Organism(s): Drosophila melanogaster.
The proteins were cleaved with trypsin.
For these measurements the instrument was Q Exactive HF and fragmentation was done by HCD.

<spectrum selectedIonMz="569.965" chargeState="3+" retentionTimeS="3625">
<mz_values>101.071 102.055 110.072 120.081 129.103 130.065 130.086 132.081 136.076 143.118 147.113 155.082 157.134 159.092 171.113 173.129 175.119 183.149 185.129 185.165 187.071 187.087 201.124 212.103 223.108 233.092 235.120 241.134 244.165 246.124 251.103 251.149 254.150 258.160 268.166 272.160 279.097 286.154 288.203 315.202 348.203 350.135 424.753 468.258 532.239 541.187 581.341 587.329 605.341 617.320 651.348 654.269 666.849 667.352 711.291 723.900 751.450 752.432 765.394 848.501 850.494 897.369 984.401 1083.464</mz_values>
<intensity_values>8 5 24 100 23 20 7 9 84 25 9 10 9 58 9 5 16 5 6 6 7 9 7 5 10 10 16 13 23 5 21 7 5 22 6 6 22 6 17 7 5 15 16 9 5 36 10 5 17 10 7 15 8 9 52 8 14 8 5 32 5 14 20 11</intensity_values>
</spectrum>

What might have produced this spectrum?
YDALSYFPGLLSHPK (confident, 99%)

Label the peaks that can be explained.
y1 +K = 147.113; y2 +P = 244.165; y4 +SH = 468.258; y5 +L = 581.341; y7 +GL = 751.450; y8 +P = 848.501; y8++ = 424.753; b2 +YD = 279.097; b3 +A = 350.135; y1-H2O = 129.103; y1-NH3 = 130.086; b5-H2O = 532.239; a2 = 251.103; internal ALS-H2O = 254.150; internal PGL = 268.166; internal ALS = 272.160; internal PGLLSH = 605.341; imm. H = 110.072; imm. F = 120.081; imm. Y = 136.076

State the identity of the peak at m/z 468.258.
Identity of m/z 468.258: y4 - the last 4 residues (SHPK), charge 1+.